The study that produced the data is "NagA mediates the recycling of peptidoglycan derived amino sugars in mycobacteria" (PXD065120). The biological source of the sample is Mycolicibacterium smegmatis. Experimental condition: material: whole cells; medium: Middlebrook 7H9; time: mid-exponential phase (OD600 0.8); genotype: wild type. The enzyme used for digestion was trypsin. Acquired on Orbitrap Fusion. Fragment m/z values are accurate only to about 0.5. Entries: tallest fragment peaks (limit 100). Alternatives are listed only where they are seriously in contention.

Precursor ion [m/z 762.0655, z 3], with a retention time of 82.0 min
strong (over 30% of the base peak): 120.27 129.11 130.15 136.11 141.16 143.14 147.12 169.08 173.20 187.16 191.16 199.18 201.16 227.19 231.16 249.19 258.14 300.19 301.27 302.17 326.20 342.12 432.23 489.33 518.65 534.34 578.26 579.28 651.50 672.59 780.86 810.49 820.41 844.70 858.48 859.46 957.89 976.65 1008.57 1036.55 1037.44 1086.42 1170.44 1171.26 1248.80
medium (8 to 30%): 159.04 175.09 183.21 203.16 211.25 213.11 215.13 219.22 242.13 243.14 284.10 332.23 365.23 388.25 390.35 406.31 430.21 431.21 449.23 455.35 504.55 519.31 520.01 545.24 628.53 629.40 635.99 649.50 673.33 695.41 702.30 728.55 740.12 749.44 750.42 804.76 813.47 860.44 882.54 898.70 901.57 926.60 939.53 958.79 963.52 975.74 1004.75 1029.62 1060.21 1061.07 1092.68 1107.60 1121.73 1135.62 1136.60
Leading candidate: FLAYYERDGVLVGVVGGGMPGK - 98%
Modifications: none | Theoretical neutral mass: 2283.1722 Da | Precursor mass error: +1.1 ppm | Intensity explained: 14% | Cleavages seen: 8 of 21 | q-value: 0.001 | Protein: FAD-dependent pyridine nucleotide-disulfide oxidoreductase (MSMEI_1381, I7G5J6) | Location: 354-375 | Species: Mycolicibacterium smegmatis | Precursor neutral mass: 2283.175 Da | Residues whose order the peaks leave open: F1-A3, Y4-E6, R7-V12, G13-V14, V15-G17, P20-G21
Labelled peaks: immonium F at 120.27, y1-H2O at 129.11, immonium Y at 136.11, y1 at 147.12, y3 at 301.27, b3 at 332.23, y4 at 432.23, y5 at 489.33, y8 at 702.30, y16(2+) at 749.44, y10 at 858.48, b17(2+) at 898.70